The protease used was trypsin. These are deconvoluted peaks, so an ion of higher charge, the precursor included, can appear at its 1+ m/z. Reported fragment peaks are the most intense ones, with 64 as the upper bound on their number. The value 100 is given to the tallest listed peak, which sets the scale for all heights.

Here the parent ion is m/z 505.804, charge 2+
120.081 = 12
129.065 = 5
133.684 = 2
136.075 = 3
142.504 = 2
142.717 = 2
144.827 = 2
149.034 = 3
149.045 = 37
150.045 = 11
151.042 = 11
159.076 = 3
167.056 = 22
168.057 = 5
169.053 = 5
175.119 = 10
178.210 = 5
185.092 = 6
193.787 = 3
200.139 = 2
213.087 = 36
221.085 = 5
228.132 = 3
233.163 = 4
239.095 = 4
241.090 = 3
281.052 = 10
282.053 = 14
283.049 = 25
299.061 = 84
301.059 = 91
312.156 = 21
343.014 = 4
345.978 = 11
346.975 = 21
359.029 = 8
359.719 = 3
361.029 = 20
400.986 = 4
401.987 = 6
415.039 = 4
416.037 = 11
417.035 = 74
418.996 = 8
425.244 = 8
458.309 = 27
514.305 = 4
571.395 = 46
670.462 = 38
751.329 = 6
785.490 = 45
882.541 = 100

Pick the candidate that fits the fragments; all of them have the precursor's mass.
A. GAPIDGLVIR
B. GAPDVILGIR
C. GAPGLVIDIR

Answer: B, GAPDVILGIR.

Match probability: 99%
Fragment assignments: b2 = 129.065; y1 = 175.119; internal PDV = 312.156; y4 = 458.309; y5 = 571.395; y6 = 670.462; y7 = 785.490; y8 = 882.541